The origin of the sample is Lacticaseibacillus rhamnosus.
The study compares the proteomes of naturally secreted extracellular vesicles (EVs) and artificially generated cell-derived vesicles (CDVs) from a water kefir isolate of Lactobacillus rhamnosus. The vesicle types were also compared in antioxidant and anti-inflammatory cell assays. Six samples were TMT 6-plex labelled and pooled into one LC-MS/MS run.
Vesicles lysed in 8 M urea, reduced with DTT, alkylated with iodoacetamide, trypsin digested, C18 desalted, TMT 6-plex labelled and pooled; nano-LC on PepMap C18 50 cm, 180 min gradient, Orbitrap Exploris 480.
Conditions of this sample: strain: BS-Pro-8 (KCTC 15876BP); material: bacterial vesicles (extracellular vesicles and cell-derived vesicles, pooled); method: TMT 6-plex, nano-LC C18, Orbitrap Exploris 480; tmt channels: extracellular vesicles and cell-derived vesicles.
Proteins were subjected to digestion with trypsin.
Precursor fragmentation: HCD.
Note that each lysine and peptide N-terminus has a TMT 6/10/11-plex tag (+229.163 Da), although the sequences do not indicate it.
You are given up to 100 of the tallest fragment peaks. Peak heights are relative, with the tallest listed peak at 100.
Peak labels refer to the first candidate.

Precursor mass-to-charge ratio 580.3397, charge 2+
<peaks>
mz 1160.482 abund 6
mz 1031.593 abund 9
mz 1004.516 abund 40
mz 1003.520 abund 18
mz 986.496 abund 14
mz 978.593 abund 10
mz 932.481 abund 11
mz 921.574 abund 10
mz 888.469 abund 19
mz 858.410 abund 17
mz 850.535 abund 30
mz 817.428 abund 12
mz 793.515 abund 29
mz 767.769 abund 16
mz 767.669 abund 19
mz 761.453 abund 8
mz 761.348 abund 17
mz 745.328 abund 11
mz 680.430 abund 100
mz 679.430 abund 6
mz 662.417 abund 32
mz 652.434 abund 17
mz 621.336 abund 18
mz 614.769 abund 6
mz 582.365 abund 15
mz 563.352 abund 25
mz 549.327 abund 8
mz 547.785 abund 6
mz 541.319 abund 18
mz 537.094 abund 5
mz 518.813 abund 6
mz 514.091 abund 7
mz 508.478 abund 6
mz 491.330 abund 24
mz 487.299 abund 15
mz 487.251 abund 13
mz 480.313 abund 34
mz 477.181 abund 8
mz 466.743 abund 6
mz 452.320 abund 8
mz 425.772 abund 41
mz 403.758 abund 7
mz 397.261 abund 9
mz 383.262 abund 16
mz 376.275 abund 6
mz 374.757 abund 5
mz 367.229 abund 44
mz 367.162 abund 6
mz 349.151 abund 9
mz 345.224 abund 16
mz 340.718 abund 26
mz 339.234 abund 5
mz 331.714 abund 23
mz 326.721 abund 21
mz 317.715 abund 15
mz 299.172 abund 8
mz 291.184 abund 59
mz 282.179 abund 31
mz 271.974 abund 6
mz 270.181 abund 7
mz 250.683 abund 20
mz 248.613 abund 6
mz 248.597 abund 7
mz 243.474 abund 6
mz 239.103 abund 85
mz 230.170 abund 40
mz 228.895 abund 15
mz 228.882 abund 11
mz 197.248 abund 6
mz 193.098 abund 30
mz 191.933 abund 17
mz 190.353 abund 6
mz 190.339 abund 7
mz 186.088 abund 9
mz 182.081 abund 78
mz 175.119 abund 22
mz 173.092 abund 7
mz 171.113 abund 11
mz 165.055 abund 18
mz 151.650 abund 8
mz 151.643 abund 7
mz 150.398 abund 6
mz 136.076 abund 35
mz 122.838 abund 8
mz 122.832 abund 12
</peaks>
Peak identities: b(4) 680.43, y(2) 239.10, y(1) 182.08, b(1) 367.23, b(6) 2+ 425.77, intact tag 230.17, Imm-Y 136.08, b(2) 480.31, b(4)-H2O 662.42, b(6) 850.54, b(5) 793.52, b(4) 2+ 340.72, b(3)-H2O 563.35, b(4)-H2O 2+ 331.71, a(4) 652.43, internal IG 171.11, b(8) 978.59, b(7) 921.57, y(4)-H2O 349.15, internal GAG 186.09, b(5) 2+ 397.26, a(2) 452.32, internal IGAG 299.17, internal VIG 270.18, y(4) 367.16, a(1) 339.23
Plausible peptides:
1) HITVIGAGY - 0.99
Formula: C51[13C]4H87N12[15N]O14
Monoisotopic mass: 1158.6600 Da
Precursor mass error: +4.2 ppm
Share of listed intensity explained: 48%
Cleavage: one end was not made by the enzyme